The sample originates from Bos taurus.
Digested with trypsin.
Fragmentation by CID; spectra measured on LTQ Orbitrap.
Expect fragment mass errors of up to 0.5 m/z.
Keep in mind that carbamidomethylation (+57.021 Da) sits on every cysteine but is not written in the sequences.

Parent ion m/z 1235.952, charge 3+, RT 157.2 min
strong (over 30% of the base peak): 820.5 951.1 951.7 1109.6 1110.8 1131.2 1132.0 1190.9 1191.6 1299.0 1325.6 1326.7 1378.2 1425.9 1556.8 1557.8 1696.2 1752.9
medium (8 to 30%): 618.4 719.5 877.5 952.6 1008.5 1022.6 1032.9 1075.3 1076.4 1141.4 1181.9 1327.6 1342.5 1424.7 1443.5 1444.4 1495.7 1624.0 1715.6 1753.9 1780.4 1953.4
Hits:
1. GQEPPTDILKQ(+0.98)DSFPVSLEQAVTDSAMTTQTLEK (doubtful)
2. GQ(+0.98)EPPTDILKQDSFPVSLEQAVTDSAMTTQTLEK (doubtful)
3. GQEPPTDILKQDSFPVSLEQ(+0.98)AVTDSAMTTQTLEK (doubtful)
Neutral mass: 3704.834 Da
Peak identities under the best match: 1325.6: y12+; 1326.7: y12+ isotope; 1109.6: y10+; 1696.2: y31++; 1190.9: b22++; 820.5: y7+; 951.7: y8+ or b9+; 1378.2: y25++ or b26++; 1299.0: b24++; 1752.9: y16+; 1495.7: y14+; 1780.4: b33++; 1424.7: y13+; 1075.3: y20++; 1022.6: y9+; 1141.4: b21++; 719.5: y6+; 1624.0: y15+; 618.4: y5+; 1032.9: y28+++ or b19-H2O++; 877.5: b16++; 1342.5: b25++